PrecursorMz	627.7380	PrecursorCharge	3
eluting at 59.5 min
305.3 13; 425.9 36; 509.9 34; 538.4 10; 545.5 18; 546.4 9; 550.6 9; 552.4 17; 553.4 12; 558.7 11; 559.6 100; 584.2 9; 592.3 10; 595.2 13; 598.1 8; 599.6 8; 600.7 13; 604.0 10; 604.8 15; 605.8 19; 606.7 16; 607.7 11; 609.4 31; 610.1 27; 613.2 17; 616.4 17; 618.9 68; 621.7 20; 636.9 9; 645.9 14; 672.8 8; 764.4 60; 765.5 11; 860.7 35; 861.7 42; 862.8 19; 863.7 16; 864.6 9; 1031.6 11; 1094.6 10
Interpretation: [+304.2071]-K[+304.2071]LPAVPESK[+304.2071]
Match probability: 95%
Chemical formula: C68[13C]21H152N14[15N]6O22 | Cleavages seen: 4 of 8 | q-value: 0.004 | Organism: Drosophila melanogaster | Observed mass: 1880.192 Da
Labelled peaks:
305.3 13 ?; 425.9 36 b2^2+; 509.9 34 b4^2+; 538.4 10 y2; 545.5 18 ?; 546.4 9 ?; 550.6 9 b5-H2O^2+; 552.4 17 ?; 553.4 12 ?; 558.7 11 ?; 559.6 100 b5^2+; 584.2 9 ?; 592.3 10 ?; 595.2 13 ?; 598.1 8 ?; 599.6 8 ?; 600.7 13 ?; 604.0 10 ?; 604.8 15 ?; 605.8 19 ?; 606.7 16 ?; 607.7 11 ?; 609.4 31 ?; 610.1 27 ?; 613.2 17 ?; 616.4 17 ?; 618.9 68 ?; 621.7 20 prec-H2O^3+; 636.9 9 ?; 645.9 14 ?; 672.8 8 b7^2+; 764.4 60 y4; 765.5 11 y4 isotope; 860.7 35 ?; 861.7 42 ?; 862.8 19 ?; 863.7 16 ?; 864.6 9 ?; 1031.6 11 y7; 1094.6 10 ?

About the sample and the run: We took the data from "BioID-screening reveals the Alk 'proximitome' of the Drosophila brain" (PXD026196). The sample derives from Drosophila melanogaster. Conditions of this sample: material: larval brain; extract: streptavidin pull-down of biotinylated proteins. Digest: trypsin. The peptide ions were fragmented by CID; the mass spectrometer was Orbitrap Fusion Lumos. Fragments were measured at unit resolution, so match them within 0.5 m/z.